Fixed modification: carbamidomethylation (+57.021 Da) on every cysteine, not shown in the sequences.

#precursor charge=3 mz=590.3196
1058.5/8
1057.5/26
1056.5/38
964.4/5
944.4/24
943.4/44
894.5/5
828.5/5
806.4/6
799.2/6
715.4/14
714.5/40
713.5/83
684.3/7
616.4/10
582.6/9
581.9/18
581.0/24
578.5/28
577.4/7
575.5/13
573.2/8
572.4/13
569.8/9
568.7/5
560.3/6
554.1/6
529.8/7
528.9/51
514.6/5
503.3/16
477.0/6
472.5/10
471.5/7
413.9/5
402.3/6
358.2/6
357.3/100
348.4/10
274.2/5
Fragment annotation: y_2+ at 274.2, y_3+ at 402.3, y_4+ at 503.3, y_5+ at 616.4, y_6+ at 713.5, y_6++ at 357.3, y_7++ at 413.9, y_8++ at 471.5, b_7+ at 828.5, b_8+ at 943.4, b_8++ at 472.5, b_9+ at 1056.5, b_9++ at 528.9, b_10++ at 577.4, b_12++ at 684.3, a_5+ at 572.4, y_6+ isotope at 714.5, b_8+ isotope at 944.4, b_9+ isotope at 1057.5
Sequences that fit: {"QIQTEDIDIPLTQVR": "near certain, 99%"}
Modified residues: none
Intensity explained: 71%
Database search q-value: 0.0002
Precursor neutral mass: 1767.937 Da
Residues whose order the peaks leave open: Q1-I7, V14-R15

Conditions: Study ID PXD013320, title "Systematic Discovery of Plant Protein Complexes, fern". The biological material was derived from Ceratopteris richardii. Native protein complexes of fern (Ceratopteris richardii) frond extract were separated by size exclusion chromatography to profile co-fractionating proteins. Runs are consecutive fractions of a single separation, with no treatment comparison. Digestion of the proteins employed trypsin. Mass spectrometer: Orbitrap Fusion. Fragment m/z values are accurate only to about 0.5.